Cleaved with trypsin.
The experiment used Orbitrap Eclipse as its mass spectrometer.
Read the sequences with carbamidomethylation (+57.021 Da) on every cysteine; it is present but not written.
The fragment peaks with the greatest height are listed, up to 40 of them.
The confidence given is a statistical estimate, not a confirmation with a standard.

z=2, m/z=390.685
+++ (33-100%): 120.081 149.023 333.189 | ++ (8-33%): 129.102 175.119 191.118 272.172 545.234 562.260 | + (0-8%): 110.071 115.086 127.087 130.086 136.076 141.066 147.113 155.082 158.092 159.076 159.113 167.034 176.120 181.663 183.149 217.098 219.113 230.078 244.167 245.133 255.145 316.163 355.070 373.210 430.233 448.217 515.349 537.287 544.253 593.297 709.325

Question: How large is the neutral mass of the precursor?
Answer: From (m/z − 1.00728) × 2 we get 779.355 Da.

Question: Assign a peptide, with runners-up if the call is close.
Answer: {"AFNDGTR": "99%"}

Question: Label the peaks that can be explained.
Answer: Imm-F 120.081; int GT-H2O 141.066; y1-NH3 158.092; int GT 159.076; y1 175.119; y1 isotope 176.120; a2 191.118; b2 219.113; int ND 230.078; y3-NH3 316.163; y3 333.189; y4 448.217; y5-H2O 544.253; y5-NH3 545.234; y5 562.260; y6 709.325

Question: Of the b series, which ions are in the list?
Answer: b2.

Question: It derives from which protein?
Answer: Probable multifunctional mycocerosic acid synthase membrane-associated Mas (mas, I6Y231), residues 1142 to 1148.

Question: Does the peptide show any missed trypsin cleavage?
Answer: Missed cleavages: none.